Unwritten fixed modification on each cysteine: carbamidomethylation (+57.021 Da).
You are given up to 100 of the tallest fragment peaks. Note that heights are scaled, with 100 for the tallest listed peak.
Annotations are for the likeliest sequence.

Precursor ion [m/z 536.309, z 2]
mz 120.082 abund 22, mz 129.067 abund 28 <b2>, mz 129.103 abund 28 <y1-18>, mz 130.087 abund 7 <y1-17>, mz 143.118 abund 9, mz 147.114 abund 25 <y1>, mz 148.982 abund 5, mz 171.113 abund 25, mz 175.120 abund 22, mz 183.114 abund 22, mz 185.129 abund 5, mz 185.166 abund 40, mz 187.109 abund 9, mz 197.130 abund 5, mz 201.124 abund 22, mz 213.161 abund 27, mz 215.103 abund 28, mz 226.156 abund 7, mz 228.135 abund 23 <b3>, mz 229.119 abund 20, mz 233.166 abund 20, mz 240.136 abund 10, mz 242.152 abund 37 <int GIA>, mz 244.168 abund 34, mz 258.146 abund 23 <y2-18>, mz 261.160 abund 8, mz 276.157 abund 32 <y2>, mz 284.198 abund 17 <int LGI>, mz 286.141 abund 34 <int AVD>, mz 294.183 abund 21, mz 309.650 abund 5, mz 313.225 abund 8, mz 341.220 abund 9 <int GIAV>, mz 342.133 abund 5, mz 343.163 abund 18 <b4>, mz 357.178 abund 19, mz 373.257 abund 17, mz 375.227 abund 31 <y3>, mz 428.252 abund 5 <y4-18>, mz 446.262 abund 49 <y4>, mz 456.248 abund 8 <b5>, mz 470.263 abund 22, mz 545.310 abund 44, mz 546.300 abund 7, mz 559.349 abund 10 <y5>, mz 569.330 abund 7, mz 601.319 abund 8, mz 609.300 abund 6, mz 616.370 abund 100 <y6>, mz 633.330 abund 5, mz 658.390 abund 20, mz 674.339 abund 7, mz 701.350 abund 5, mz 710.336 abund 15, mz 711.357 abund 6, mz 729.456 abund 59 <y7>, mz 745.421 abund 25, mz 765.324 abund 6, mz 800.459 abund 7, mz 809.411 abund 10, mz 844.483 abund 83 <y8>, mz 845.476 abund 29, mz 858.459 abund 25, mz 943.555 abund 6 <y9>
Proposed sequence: GAVDLGIAVEK
Reliability: very high
Modified residues: none
Theoretical neutral mass: 1070.5972 Da
Explained intensity: 49%
Bonds covered: 9 of 10
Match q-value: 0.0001

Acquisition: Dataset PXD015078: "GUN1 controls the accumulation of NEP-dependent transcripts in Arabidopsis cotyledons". The sample derives from Arabidopsis thaliana. Soluble protein extracts from 6-day-old seedlings grown on plates with or without the plastid translation inhibitor lincomycin were analysed by DDA proteomics to find chloroplast transit peptide fragments. Wild type and gun1 mutants were compared; the runs here are wild type (Col-0) only. Digest: trypsin. Instrument = Q Exactive.